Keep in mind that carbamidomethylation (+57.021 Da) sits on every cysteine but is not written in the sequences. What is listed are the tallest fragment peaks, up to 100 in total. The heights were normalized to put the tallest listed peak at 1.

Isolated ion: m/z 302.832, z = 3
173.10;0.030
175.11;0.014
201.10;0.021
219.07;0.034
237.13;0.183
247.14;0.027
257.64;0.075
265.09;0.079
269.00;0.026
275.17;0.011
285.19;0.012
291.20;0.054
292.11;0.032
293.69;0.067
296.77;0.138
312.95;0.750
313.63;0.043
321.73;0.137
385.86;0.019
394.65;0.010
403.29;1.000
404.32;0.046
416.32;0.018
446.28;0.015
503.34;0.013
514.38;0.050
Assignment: TYQPNKR (highly likely)
Matched intensity: 60%
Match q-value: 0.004
Protein's organism: Staphylococcus aureus
Residues the ladder does not order: P4-R7
Interpreted peaks:
237.13: a2
247.14: b2-H2O
257.64: y4^2+
265.09: b2
293.69: b5-H2O^2+
296.77: prec-H2O^3+
321.73: y5^2+
403.29: y6^2+
514.38: y4

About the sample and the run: This sample is of Staphylococcus aureus subsp. aureus str. Newman origin. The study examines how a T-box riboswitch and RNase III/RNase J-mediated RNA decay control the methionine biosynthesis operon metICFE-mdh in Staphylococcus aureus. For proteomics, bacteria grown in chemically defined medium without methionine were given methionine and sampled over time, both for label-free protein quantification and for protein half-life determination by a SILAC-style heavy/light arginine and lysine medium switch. Digestion enzyme: trypsin. Ions fragmented via CID. Fragment tolerance: 0.5 m/z.